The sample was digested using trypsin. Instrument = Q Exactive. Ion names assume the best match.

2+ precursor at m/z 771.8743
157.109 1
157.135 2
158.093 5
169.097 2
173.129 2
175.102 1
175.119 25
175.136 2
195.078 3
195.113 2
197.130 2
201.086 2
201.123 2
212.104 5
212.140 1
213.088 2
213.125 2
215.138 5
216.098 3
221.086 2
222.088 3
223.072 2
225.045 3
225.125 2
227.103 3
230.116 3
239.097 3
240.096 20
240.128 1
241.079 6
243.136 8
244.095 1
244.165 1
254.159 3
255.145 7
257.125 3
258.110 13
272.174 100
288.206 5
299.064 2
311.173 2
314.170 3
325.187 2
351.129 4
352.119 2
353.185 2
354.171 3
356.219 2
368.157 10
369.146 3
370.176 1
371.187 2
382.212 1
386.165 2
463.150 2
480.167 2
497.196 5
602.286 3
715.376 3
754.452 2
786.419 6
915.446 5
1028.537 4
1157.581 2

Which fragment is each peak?
157.109 → y1-H2O+
158.093 → y1-NH3+
173.129 → LS-CO internal
175.119 → y1+
201.086 → EA internal
201.123 → LS internal
213.088 → DP internal
215.138 → EL-CO internal
216.098 → SQ internal
225.125 → EL-H2O internal
230.116 → a2+
240.096 → b2-H2O+
241.079 → b2-NH3+
243.136 → EL internal
244.095 → QD internal
254.159 → y2-H2O+
255.145 → y2-NH3+
257.125 → QQ internal
258.110 → b2+
272.174 → y2+
314.170 → LEA internal
368.157 → b3-H2O+
369.146 → b3-NH3+
370.176 → y3-NH3+
386.165 → b3+
497.196 → b4-H2O+
602.286 → y5+
715.376 → y6+
786.419 → y7+
915.446 → y8+
1028.537 → y9+
1157.581 → y10+

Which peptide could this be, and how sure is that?
EQQELEALSQDPR 99%

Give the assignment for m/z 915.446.
The ion at m/z 915.446 is y8+, corresponding to the last 8 residues (EALSQDPR), charge 1+.